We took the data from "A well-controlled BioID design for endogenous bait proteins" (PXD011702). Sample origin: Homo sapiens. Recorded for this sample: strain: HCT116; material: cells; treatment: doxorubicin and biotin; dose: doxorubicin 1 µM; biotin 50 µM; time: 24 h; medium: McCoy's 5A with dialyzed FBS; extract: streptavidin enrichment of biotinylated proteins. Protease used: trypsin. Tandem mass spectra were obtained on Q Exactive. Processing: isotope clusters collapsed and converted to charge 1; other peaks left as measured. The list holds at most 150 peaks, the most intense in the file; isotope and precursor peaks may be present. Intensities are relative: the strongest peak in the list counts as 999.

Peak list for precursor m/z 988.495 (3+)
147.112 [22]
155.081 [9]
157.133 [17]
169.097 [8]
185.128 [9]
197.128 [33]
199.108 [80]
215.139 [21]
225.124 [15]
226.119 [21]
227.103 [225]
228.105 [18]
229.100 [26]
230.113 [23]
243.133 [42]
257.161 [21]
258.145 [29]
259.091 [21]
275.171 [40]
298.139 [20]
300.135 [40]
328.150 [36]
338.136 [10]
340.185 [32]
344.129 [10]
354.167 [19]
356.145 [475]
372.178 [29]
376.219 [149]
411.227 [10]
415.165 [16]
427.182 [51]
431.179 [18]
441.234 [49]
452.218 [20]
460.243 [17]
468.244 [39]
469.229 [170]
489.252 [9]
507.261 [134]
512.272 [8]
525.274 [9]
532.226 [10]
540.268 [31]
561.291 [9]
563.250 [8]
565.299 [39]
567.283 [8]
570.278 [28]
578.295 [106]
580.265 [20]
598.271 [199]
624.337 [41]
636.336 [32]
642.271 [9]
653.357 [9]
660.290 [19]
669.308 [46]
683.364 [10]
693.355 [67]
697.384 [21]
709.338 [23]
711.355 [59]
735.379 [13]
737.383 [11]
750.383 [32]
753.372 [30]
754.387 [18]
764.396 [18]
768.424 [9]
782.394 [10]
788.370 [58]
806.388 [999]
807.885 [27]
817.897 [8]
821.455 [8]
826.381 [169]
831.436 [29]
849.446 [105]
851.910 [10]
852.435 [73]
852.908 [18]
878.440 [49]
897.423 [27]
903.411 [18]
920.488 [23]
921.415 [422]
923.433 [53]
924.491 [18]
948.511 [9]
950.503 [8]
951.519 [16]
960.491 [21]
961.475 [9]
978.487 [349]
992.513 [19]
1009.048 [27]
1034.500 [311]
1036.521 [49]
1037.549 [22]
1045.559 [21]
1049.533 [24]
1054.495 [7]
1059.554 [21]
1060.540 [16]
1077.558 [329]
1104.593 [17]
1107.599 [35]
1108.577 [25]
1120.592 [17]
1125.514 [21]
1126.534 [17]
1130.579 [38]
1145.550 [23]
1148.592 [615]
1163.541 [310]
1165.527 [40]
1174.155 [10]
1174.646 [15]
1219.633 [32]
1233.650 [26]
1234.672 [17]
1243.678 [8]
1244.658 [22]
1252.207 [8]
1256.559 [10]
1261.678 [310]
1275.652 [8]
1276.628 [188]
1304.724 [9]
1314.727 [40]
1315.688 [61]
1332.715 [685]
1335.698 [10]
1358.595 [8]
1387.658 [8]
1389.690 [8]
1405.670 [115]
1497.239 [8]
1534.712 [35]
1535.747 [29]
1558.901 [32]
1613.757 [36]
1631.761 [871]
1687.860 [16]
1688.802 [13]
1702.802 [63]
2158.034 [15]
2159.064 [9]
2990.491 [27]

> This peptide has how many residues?
28 residues in total.

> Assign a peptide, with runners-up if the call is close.
1. GPAPELQGVEVALAPEELELDPMAMTQK (prob. 0.99)

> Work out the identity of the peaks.
147.112  y1
155.081  b2
157.133  internal AL-CO
169.097  internal PA
185.128  internal AL
199.108  internal PE-CO
215.139  internal EL-CO
225.124  internal EL-H2O
226.119  b3
227.103  internal PE
228.105  internal PE isotope
229.100  internal PM
230.113  internal TQ
243.133  internal EL
257.161  y2-H2O
258.145  y2-NH3
259.091  internal EE
275.171  y2
298.139  internal APE
300.135  internal PMA
338.136  internal PEE-H2O
340.185  internal PEL
344.129  internal DPM
354.167  internal EEL-H2O
356.145  internal PEE
372.178  internal EEL
376.219  y3
411.227  internal APEL
415.165  internal DPMA
427.182  internal APEE
431.179  internal PMAM
452.218  b5
468.244  internal PELQ
469.229  internal PEEL
489.252  y4-H2O
507.261  y4
532.226  internal PMAMT
565.299  b6
578.295  y5
598.271  internal PEELE
624.337  internal PELQGV
636.336  internal PAPELQ
693.355  b7
709.338  y6
711.355  internal PEELEL
750.383  b8
806.388  y7
821.455  a9
831.436  b9-H2O
849.446  b9
851.910  y15++
903.411  y8-H2O
921.415  y8
978.487  b10
1034.500  y9
1059.554  b11-H2O
1060.540  b11-NH3
1077.558  b11
1120.592  a12
1130.579  b12-H2O
1148.592  b12
1163.541  y10
1243.678  b13-H2O
1244.658  b13-NH3
1261.678  b13
1276.628  y11
1304.724  a14
1315.688  b14-NH3
1332.715  b14
1387.658  y12-H2O
1405.670  y12
1534.712  y13
1613.757  y14-H2O
1631.761  y14
1687.860  b17
1702.802  y15